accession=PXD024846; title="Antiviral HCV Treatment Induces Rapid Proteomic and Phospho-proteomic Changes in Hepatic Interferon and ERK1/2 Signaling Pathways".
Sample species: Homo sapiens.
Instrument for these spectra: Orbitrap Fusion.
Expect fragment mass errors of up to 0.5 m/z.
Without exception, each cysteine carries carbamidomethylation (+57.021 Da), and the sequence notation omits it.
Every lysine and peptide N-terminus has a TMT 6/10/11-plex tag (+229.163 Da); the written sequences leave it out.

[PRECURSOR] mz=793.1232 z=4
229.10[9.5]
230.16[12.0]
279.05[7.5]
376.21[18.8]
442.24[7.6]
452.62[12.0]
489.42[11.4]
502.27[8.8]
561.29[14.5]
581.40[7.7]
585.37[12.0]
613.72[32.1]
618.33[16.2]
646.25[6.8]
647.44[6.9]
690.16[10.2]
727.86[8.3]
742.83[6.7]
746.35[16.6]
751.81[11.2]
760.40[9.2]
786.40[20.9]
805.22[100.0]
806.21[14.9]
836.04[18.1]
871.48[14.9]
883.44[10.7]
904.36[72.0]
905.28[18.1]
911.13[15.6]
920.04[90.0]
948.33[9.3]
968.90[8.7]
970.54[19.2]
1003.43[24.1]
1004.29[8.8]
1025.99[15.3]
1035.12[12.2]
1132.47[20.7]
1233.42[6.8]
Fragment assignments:
ion	m/z
y1	376.21
y5++	442.24
b6++	452.62
y2	489.42
b7++	502.27
b3 or y7++	561.29
y13-H3PO4+++	581.40
y14-H3PO4+++ or y13+++	613.72
y3	618.33
y14+++	646.25
y15-H3PO4+++	647.44
b4	690.16
y4	746.35
y10++	751.81
y11-H3PO4++	786.40
b5	805.22
b5 iso1	806.21
y12-H3PO4++	836.04
y13-H3PO4++	871.48
y5	883.44
b6	904.36
b6 iso1	905.28
y14-H3PO4++ or y13++	920.04
y14++	968.90
y15-H3PO4++	970.54
b7	1003.43
b7 iso1	1004.29
y16-H3PO4++	1035.12
b8	1132.47
b9	1233.42
Match: DSEEDVVETPAVS[Phospho]HDEHTHQEIK
How sure: medium
Not ruled out: DSEEDVVETPAVSHDEHT[Phospho]HQEIK (very low)
The site of the modification is ambiguous.
Taxon: Homo sapiens
Observed mass: 3168.464 Da